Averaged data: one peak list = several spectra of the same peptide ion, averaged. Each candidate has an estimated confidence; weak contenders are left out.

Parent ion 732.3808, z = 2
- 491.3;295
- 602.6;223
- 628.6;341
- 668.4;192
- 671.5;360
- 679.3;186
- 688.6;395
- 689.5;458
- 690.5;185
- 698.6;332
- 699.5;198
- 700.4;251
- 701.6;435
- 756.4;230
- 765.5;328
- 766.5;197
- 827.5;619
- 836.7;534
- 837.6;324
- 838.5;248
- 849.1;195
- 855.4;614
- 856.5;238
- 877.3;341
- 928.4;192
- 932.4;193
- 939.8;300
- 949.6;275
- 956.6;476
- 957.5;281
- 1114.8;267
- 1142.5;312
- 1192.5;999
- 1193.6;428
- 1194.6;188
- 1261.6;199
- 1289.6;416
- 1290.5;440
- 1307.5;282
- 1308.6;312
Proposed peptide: RDGWLAGVTWFR
Probability: 99%
Calculated mass: 1462.7470 Da | Matched intensity: 47% | Bond coverage: 10 of 11 | Organism: Escherichia coli
Annotated peaks: 765.5 (y6); 836.7 (y7); 949.6 (y8); 1192.5 (y10); 1307.5 (y11); 756.4 (b7); 855.4 (b8); 956.6 (b9); 1142.5 (b10); 1289.6 (b11); 491.3 (y3-NH3); 766.5 (y6 13C); 837.6 (y7 13C); 856.5 (b8 13C); 957.5 (b9 13C); 1193.6 (y10 13C)

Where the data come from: The sample is from Escherichia coli. Tandem mass spectra were obtained by CID. MS2 resolution: low (0.5 m/z tolerance).